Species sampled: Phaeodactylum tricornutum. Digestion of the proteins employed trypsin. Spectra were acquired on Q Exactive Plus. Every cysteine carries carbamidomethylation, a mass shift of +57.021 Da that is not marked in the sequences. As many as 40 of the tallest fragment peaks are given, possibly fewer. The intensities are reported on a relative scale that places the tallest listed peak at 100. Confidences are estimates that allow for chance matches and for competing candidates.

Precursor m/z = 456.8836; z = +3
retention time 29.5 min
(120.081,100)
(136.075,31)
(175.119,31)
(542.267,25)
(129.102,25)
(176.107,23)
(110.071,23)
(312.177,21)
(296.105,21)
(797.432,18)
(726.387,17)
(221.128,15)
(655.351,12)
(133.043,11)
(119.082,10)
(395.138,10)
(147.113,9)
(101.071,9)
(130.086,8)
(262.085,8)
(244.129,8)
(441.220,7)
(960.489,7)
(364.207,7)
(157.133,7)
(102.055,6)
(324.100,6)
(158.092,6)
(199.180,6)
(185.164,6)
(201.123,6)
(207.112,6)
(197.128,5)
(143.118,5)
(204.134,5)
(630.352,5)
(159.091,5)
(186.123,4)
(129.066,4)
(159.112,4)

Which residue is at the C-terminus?
Residue: arginine (R).

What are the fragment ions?
175.119 is y1 +R; 312.177 is y2 +H; 441.220 is y3 +E; 542.267 is y4 +T; 655.351 is y5 +L; 726.387 is y6 +A; 797.432 is y7 +A; 960.489 is y8 +Y; 158.092 is y1-NH3; 221.128 is a2; 262.085 is int(TC); 296.105 is int(CY-CO); 324.100 is int(CY); 395.138 is int(CYA); 102.055 is immonium E; 110.071 is immonium H; 120.081 is immonium F; 133.043 is immonium C(cam); 136.075 is immonium Y

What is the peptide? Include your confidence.
FTCYAALTEHR (99%)

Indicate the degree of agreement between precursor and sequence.
The calculated m/z equals 456.8837; accordingly, the error equals -0.2 ppm.

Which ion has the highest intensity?
That's immonium F at m/z 120.081, in other words the immonium ion of phenylalanine.

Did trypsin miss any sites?
Zero missed sites.

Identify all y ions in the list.
y1, y2, y3, y4, y5, y6, y7 and y8.